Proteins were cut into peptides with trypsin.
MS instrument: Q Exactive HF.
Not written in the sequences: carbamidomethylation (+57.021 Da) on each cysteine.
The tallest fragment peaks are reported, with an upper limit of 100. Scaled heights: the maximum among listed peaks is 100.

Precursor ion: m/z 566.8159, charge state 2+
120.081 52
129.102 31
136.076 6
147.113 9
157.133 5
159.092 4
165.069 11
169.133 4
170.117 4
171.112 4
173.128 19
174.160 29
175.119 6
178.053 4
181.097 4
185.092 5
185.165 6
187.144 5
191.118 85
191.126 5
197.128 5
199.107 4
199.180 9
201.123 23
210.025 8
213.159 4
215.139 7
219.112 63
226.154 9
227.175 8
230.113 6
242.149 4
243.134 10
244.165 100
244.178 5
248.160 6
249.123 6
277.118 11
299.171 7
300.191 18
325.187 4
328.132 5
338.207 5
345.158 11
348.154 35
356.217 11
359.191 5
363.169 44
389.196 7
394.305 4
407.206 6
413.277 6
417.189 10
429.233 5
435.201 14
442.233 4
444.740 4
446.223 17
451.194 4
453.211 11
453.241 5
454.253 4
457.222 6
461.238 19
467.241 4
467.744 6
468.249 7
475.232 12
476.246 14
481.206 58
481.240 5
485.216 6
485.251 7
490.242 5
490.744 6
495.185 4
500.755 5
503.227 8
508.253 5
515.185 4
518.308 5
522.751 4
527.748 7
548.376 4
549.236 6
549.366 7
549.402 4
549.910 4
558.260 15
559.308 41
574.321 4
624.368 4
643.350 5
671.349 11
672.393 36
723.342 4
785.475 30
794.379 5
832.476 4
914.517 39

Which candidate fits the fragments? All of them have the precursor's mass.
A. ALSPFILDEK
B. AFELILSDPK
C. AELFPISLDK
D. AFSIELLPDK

B

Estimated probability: 99%
Annotated peaks: 120.081 [imm F], 129.102 [y1-H2O+], 147.113 [y1+], 173.128 [int(LS-CO)], 191.118 [a2+], 199.180 [int(LI-CO)], 201.123 [int(LS)], 215.139 [int(EL-CO)], 219.112 [b2+], 226.154 [y2-H2O+], 227.175 [int(LI)], 243.134 [int(EL)], 244.165 [y2+], 249.123 [int(FE-CO)], 277.118 [int(FE)], 338.207 [int(ELI-H2O)], 348.154 [b3+], 356.217 [int(ELI)], 359.191 [y3+], 429.233 [int(ILSD)], 446.223 [y4+], 461.238 [b4+], 559.308 [y5+], 574.321 [b5+], 672.393 [y6+], 785.475 [y7+], 914.517 [y8+]